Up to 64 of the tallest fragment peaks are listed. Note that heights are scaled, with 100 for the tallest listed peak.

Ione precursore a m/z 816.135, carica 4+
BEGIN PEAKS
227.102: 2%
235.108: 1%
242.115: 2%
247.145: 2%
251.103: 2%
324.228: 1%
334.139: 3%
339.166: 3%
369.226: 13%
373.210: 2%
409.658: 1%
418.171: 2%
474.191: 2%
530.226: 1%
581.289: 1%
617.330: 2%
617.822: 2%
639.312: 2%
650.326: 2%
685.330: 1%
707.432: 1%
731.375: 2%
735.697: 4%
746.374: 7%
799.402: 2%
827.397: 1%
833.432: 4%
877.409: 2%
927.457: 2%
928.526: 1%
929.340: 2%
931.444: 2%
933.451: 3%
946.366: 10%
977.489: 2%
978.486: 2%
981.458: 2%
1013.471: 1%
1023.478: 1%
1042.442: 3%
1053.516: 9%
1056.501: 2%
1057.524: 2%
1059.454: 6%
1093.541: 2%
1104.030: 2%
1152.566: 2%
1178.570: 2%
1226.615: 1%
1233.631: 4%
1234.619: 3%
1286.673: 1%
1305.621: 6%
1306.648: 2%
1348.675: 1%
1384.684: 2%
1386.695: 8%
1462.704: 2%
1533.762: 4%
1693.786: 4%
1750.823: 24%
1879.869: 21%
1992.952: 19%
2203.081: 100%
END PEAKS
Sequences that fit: {"NPSGTC[Carbamidomethyl]SNQIPLLEGC[Carbamidomethyl]FPQC[Carbamidomethyl]PSERPFLR": "probable"}
Modifications: carbamidomethylation on C6, carbamidomethylation on C16 and carbamidomethylation on C20
Elemental formula: C139H217N41O44S3
Theoretical neutral mass: 3260.5165 Da
Explained intensity: 65%
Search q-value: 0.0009
Protein: Uncharacterized protein muc5.2 (muc5.2, A0AB32TF33)
Residues: 1167-1194
Order taken from the database: N1-Q9, P18-Q19, C20-R28
Assignments: 242.115 -> int PSG, 324.228 -> int IPL, 581.289 -> y(9)^2+, 685.330 -> y(11)-NH3^2+, 929.340 -> b(9)-NH3, 946.366 -> b(9), 1053.516 -> y(17)^2+, 1059.454 -> b(10), 1093.541 -> y(18)-NH3^2+, 1386.695 -> y(11), 1533.762 -> y(12), 1693.786 -> y(13), 1750.823 -> y(14), 1879.869 -> y(15), 1992.952 -> y(16), 2203.081 -> y(18)

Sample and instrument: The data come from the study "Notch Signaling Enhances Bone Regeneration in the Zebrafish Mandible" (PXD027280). organism=Danio rerio. The study asks how Notch signaling affects bone regeneration after mandibular injury in zebrafish, using pharmacological Notch inhibition and conditional transgenic Notch stimulation. Proteomics of the regenerating mandible tissue was used to examine how Notch shapes the metabolic landscape of the callus. The sample: material: regenerating mandible tissue. The enzyme used for digestion was trypsin. Instrument for these spectra: Q Exactive HF. These are deconvoluted peaks, so an ion of higher charge, the precursor included, can appear at its 1+ m/z.